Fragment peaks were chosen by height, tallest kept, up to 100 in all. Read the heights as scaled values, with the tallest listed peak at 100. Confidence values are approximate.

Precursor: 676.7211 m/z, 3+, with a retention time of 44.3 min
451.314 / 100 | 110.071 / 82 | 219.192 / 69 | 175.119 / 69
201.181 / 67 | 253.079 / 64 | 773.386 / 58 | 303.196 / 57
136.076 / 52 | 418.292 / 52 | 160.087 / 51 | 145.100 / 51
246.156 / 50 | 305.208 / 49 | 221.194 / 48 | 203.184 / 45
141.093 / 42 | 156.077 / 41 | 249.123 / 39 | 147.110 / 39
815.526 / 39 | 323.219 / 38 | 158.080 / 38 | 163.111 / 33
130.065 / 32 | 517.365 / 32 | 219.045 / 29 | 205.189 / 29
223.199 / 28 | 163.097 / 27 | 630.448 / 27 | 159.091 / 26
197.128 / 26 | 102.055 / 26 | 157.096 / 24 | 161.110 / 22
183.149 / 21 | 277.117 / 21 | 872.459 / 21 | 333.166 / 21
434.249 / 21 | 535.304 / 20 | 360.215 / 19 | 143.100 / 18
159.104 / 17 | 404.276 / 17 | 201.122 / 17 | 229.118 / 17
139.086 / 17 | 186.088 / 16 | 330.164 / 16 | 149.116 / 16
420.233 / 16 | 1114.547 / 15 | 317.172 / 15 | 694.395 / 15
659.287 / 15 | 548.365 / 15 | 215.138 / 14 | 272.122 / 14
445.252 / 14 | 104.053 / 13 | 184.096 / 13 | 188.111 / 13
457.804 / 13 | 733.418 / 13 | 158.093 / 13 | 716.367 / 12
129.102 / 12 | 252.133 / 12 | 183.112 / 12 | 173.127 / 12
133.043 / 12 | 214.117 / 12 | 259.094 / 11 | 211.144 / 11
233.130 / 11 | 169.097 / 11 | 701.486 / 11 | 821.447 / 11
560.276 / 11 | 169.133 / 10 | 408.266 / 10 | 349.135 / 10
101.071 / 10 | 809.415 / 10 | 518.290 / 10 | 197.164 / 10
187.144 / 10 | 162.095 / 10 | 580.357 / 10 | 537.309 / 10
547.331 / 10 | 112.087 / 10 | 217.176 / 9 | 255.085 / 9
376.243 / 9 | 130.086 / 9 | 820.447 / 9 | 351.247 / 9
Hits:
1. (itraq8)-LVIANVGGGAVGGVDNVGR | 99%
Mods: an iTRAQ 8-plex tag on the N-terminus; Calculated monoisotopic mass: 2027.1430 Da; Precursor error: -0.8 ppm; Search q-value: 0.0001; Species: Penaeus vannamei; Precursor neutral mass: 2027.141 Da; Peptide ends: one end was not made by the enzyme; Order not shown by the fragments: G7-A10, G13-V14, N16-G18
Peak assignments: 112.087 (imm(R-NH3)), 158.093 (y1-NH3), 175.119 (y1), 418.292 (b1), 445.252 (y4), 517.365 (b2), 560.276 (y5), 630.448 (b3), 701.486 (b4), 716.367 (y7), 773.386 (y8), 815.526 (b5), 872.459 (y9), 1114.547 (y13)

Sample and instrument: Source organism: Penaeus vannamei. Sample details: material: hepatopancreas; treatment: white spot syndrome virus infection; time: 12 h post infection. Proteins were proteolysed with trypsin. The instrument in this experiment was Q Exactive HF.